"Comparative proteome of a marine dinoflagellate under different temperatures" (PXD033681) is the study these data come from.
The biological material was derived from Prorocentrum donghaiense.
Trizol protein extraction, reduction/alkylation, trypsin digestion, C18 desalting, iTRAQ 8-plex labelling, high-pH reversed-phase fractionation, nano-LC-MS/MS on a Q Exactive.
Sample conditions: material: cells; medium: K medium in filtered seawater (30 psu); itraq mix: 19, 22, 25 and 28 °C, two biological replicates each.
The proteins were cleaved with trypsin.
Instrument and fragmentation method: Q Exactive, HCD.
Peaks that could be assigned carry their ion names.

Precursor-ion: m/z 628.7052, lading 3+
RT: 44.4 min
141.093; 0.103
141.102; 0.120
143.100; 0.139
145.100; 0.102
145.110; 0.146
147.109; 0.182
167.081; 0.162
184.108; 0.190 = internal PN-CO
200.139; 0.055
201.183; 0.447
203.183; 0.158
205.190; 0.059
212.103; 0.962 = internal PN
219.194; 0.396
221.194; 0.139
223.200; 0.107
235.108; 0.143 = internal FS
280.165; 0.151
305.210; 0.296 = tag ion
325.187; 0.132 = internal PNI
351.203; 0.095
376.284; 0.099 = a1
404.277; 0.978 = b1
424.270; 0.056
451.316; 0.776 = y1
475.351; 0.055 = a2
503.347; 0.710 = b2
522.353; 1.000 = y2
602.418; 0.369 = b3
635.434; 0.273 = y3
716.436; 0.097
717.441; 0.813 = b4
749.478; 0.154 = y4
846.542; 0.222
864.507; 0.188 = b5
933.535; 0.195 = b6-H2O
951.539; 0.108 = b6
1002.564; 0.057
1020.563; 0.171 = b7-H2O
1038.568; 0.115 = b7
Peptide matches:
1. (itraq8)-VVVDFSSPNIAK(itraq8) (0.99)
Mods: an iTRAQ 8-plex tag on the N-terminus and an iTRAQ 8-plex tag on K12
Molecular formula: C72[13C]14H142N20[15N]2O24
Calculated monoisotopic mass: 1883.0978 Da
Precursor mass error: -2.1 ppm
Share of listed intensity explained: 72%
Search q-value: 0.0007